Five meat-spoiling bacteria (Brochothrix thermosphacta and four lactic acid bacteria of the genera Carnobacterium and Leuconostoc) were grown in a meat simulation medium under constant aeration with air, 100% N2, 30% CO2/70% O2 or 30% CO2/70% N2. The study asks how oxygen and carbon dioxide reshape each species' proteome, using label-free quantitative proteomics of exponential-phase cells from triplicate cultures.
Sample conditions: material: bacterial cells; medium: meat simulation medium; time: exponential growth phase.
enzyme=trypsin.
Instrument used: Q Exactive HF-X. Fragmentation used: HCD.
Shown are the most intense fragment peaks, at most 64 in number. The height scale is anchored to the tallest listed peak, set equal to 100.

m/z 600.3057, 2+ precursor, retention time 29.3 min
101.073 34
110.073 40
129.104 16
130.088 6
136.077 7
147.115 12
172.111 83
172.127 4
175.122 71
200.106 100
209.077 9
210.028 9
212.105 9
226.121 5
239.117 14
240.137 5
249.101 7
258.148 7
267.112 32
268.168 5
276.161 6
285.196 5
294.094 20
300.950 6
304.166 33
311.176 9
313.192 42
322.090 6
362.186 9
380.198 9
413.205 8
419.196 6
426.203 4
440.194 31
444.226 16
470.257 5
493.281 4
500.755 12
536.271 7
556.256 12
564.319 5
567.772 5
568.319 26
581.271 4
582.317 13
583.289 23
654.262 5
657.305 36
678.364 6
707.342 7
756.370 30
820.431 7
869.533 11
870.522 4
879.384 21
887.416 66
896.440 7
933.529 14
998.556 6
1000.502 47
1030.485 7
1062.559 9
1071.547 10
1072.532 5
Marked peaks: y1 = 175.122; y2 = 304.166; y3 = 419.196; y4 = 556.256; y5 = 657.305; y6 = 756.370; y7 = 887.416; y8 = 1000.502; y8++ = 500.755; y9 = 1071.547; y9++ = 536.271; b2 = 200.106; b3 = 313.192; b8 = 896.440; a1 = 101.073; a2 = 172.111; a3 = 285.196; internal TH = 239.117; imm H = 110.073
Proposed sequence: (cam)-AAIMVTHDER
Confidence: 85%
Other possibilities: another sequence or form (15%)
Mods: carbamidomethylation on the N-terminus | Formula: C49H82N16O17S | Monoisotopic mass: 1198.5765 Da | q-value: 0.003 | Neutral mass: 1198.597 Da